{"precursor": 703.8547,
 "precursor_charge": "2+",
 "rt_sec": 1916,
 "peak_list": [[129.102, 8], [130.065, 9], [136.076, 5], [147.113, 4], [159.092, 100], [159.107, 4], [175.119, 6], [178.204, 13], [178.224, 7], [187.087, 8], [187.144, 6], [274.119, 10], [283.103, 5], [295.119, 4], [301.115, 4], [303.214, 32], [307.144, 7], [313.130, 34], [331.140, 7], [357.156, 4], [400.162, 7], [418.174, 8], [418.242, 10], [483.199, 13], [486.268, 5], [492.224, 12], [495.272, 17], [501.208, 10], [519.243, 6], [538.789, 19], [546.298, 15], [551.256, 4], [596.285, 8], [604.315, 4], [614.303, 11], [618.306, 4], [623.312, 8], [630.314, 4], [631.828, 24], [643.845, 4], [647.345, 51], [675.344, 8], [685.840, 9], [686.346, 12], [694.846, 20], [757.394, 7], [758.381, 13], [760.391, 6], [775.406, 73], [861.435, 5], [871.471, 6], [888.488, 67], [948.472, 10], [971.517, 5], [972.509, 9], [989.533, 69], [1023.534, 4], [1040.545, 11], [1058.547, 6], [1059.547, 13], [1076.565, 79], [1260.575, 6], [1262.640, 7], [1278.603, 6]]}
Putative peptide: GSWSTLQTQDRK
Confidence: 99%
Elemental formula: C59H95N19O21; Theoretical neutral mass: 1405.6950 Da; Share of listed intensity explained: 78%; Cleavages seen: 11 of 11
Fragment ions:
129.102: y1-H2O+
147.113: y1+
159.092: imm. W
274.119: internal SW
303.214: y2+
313.130: b3-H2O+
331.140: b3+
400.162: b4-H2O+
418.174: b4+
418.242: y3+
486.268: y8-H2O++
495.272: y8++
501.208: b5-H2O+
538.789: y9++
546.298: y4+
623.312: y10-NH3++
630.314: y5-NH3+
631.828: y10++
647.345: y5+
675.344: y11++
694.846: parent-H2O++
757.394: y6-H2O+
758.381: y6-NH3+
775.406: y6+
871.471: y7-NH3+
888.488: y7+
971.517: y8-H2O+
972.509: y8-NH3+
989.533: y8+
1058.547: y9-H2O+
1059.547: y9-NH3+
1076.565: y9+
1262.640: y10+

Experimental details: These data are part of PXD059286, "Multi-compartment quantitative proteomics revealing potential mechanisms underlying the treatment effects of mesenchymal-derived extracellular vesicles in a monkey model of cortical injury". Derived from Macaca mulatta. Sample conditions: material: depleted plasma; health: cortical injury of primary motor cortex; time: 14 days after injury (before second infusion). enzyme=trypsin. Instrument: Orbitrap Fusion Lumos; fragmentation: HCD.